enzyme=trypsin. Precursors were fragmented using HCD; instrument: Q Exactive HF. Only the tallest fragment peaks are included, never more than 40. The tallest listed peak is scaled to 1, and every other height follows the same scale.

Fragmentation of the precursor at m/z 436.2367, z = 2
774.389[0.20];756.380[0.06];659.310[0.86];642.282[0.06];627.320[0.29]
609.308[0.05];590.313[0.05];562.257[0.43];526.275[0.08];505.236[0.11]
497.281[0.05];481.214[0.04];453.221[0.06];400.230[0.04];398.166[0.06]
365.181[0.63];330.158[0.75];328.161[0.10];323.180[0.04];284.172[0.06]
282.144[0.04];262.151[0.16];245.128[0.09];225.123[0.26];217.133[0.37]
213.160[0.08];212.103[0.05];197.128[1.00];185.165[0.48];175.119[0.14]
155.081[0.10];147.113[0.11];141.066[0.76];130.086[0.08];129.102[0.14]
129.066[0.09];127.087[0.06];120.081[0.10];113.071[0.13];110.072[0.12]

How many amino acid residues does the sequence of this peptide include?
8 residues in total.

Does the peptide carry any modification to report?
None to report.

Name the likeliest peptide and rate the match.
* VIPGNESR 99%

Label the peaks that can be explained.
y(1) at 175.119; y(2) at 262.151; y(4) at 505.236; y(5) at 562.257; y(6) at 659.310; y(6)^2 at 330.158; b(2) at 213.160; y(6)-NH3 at 642.282; a(2) at 185.165; PGNE internal at 398.166

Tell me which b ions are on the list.
b2.